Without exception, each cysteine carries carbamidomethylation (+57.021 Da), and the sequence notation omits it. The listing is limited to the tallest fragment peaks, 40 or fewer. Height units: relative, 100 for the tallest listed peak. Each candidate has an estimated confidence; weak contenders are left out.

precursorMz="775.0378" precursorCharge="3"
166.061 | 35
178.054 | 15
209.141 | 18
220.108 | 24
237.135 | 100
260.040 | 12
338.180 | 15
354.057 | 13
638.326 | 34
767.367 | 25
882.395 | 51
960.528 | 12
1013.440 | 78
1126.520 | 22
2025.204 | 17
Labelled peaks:
209.14	a2
237.14	b2
338.18	b3
638.33	y5
767.37	y6
882.40	y7
1013.44	y8
1126.52	y9
Suggested sequence: VHTEQGKAASSTIMDEYVNSR, probability 0.90
Molecular formula: C96H155N29O36S
Monoisotopic mass: 2322.0910 Da
Mass error: +0.2 ppm
Matched intensity: 73%
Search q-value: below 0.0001
Source protein: Uncharacterized protein (LtaPh_3634500, A0A640KUI5)
Position in protein: 122-142
Taxon: Leishmania tarentolae
Precursor neutral mass: 2322.092 Da
Residues whose order the peaks leave open: V1-H2, E4-T12, Y17-R21

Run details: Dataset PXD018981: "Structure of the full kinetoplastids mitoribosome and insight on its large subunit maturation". Species in the dataset: Leishmania tarentolae and Trypanosoma cruzi cruzi. Proteolytic enzyme: trypsin. The instrument used was Q Exactive.